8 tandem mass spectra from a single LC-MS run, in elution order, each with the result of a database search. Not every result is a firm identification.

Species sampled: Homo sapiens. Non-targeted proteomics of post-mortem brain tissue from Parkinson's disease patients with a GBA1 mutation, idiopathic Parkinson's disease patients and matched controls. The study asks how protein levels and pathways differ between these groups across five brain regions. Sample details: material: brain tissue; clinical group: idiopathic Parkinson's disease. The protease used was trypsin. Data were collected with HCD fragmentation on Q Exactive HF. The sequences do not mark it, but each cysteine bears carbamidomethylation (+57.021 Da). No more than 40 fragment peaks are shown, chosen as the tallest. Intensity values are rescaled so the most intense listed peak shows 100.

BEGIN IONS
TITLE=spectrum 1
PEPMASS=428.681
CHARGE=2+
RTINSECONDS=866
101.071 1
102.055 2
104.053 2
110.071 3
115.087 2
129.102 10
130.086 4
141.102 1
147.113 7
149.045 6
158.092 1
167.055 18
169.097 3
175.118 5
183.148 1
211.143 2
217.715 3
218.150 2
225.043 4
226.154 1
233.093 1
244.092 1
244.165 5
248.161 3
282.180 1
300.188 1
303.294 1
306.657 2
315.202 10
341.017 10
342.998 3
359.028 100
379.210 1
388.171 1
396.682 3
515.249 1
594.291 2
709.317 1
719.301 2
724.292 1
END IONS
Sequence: M[Oxidation]DSQMTK
How sure: 90%
Elemental formula: C32H57N9O14S2
Matched intensity: 15%
Precursor neutral mass: 855.347 Da
Explained peaks:
Imm-Q	101.071
Imm-M	104.053
y(1)-H2O	129.102
y(1)-NH3	130.086
y(1)	147.113
y(2)	248.161
parent-CH4SO++	396.682
y(5)	594.291
y(6)	709.317

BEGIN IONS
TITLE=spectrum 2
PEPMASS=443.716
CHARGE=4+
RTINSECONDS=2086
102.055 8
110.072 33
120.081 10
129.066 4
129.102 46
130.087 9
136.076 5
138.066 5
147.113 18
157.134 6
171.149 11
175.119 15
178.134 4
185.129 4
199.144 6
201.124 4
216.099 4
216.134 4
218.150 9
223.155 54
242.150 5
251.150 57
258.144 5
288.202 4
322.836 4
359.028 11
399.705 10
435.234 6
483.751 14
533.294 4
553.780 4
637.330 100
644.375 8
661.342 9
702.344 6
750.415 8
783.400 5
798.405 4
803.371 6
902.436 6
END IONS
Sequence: SKEESSGTPAHQMNLR
How sure: 90%
Elemental formula: C71H118N24O27S
Matched intensity: 20%
Precursor neutral mass: 1770.835 Da
Explained peaks:
Imm-E	102.055
Imm-H	110.072
y(1)	175.119
b(2)	216.134
y(2)	288.202
y(8)+++	322.836
y(6)++	399.705
y(8)++	483.751
y(10)-H2O++	553.780
y(5)	661.342
y(6)	798.405

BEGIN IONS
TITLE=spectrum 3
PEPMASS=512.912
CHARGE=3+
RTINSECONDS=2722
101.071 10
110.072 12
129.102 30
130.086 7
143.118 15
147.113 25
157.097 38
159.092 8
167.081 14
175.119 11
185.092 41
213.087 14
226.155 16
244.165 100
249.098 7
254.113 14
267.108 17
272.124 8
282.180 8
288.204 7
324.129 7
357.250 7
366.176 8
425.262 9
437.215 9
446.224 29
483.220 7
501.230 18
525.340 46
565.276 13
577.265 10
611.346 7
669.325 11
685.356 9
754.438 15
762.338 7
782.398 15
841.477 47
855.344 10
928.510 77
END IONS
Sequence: KHEDESEAWLHR
How sure: 90%
Elemental formula: C66H97N21O22
Matched intensity: 8%
Precursor neutral mass: 1535.714 Da
Explained peaks:
Imm-H	110.072
Imm-W	159.092
y(1)	175.119
y(3)	425.262
y(4)	611.346
b(7)	855.344

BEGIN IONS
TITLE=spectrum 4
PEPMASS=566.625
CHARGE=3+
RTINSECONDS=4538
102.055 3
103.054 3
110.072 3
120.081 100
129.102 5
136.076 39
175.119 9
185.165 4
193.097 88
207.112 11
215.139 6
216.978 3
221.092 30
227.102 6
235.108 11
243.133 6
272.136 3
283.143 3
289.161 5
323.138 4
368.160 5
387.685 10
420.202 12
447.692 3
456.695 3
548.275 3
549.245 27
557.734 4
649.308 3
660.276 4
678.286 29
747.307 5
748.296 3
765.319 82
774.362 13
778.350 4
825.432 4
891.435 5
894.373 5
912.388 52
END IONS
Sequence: EKELVPEVPEEQGSK
How sure: 60%
Alternative assignments: none of these (confidence 40%)
Precursor neutral mass: 1696.853 Da
Explained peaks:
a(1)	102.055
y(1)-H2O	129.102
y(7)++	387.685
y(5)	548.275
y(6)-NH3	660.276
y(7)	774.362
b(7)	825.432
Looks chimeric with: GYFSEEMNR/2 at m/z 566.74, with y(1) 175.119, b(2) 221.092, y(2) 289.161, b(3) 368.160, y(3) 420.202, y(4) 549.245, y(5) 678.286, y(6) 765.319, y(7) 912.388

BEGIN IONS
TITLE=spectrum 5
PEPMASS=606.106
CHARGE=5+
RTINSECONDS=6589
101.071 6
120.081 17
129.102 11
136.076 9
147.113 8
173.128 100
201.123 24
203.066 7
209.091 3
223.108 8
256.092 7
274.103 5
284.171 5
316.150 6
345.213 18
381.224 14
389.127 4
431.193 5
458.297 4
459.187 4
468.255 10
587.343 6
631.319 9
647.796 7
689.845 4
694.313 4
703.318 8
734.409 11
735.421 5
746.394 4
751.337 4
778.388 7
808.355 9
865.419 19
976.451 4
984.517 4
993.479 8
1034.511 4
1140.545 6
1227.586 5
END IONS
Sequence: ESKPPKPADEEIGIIQTSTEHTFSEQK
How sure: 60%
Alternative assignments: none of these (confidence 40%)
Precursor neutral mass: 3025.494 Da
Explained peaks:
Imm-Q	101.071
Imm-F	120.081
y(1)-H2O	129.102
y(1)	147.113
y(11)++	647.796
b(13)++	689.845
y(12)-NH3++	703.318
b(14)++	746.394

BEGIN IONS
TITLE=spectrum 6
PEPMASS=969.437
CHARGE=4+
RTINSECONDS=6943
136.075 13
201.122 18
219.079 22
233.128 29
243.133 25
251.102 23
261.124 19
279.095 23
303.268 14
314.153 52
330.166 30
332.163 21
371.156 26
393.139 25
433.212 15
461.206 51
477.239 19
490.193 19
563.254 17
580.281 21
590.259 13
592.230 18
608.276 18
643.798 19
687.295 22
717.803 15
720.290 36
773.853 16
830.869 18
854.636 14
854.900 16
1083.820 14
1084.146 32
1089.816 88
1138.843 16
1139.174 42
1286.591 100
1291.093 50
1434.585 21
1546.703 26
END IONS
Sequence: MSLEFPTGDSTQPNGGLSHTGTPKPSGVQMDQPCCR
How sure: 60%
Alternative assignments: none of these (confidence 40%)
Precursor neutral mass: 3873.719 Da
Explained peaks:
b(2)	219.079
b(3)-H2O	314.153
internal-SLE	330.166
b(3)	332.163
internal-PTGD	371.156
a(4)	433.212
b(4)	461.206
a(5)	580.281
b(5)-H2O	590.259
y(4)	592.230
b(5)	608.276
y(12)++	717.803
y(5)	720.290
y(31)+++	1089.816
y(32)+++	1138.843
y(32)+++ 13C	1139.174
y(24)++	1291.093
y(12)	1434.585
Looks chimeric with: DYNPYPYSDAINTYDK/2 at m/z 969.93, with b(2) 279.095, b(3) 393.139, b(4) 490.193, y(11) 1286.591, y(13) 1546.703

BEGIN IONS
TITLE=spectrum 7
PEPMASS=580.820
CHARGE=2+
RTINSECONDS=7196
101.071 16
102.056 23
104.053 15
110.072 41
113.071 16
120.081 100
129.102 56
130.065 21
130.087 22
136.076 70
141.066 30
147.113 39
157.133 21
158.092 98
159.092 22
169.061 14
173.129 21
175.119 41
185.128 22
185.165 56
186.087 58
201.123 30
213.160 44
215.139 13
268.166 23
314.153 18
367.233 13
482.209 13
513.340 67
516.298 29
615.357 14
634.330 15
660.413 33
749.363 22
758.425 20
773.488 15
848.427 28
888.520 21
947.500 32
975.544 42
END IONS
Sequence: NASDLFPAVVK
How sure: 99%
Elemental formula: C53H85N13O16
Matched intensity: 46%
Precursor neutral mass: 1159.625 Da
Explained peaks:
Imm-F	120.081
y(1)-H2O	129.102
y(1)-NH3	130.087
y(1)	147.113
a(2)	158.092
b(2)-NH3	169.061
b(2)	186.087
internal-PAV	268.166
internal-PAVV	367.233
y(5)	513.340
y(6)	660.413
y(7)	773.488
y(8)	888.520
y(9)	975.544

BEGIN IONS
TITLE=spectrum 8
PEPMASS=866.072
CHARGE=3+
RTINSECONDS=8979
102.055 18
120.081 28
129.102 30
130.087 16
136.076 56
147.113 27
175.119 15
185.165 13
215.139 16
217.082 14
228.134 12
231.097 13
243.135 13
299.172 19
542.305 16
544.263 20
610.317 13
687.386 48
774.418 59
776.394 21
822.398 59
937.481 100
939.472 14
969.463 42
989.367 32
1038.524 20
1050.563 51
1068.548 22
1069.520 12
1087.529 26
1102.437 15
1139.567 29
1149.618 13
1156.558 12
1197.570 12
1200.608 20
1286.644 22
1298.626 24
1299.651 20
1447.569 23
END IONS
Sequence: LENEGSDEDIETDVLYSPQMALK
How sure: 90%
Elemental formula: C110H174N26O44S
Matched intensity: 50%
Precursor neutral mass: 2595.194 Da
Explained peaks:
Imm-E	102.055
y(1)-H2O	129.102
y(1)-NH3	130.087
Imm-Y	136.076
y(1)	147.113
a(2)	215.139
internal-TD	217.082
internal-ET	231.097
b(2)	243.135
y(6)	687.386
y(7)	774.418
y(8)	937.481
b(9)	989.367
y(9)	1050.563
b(13)	1447.569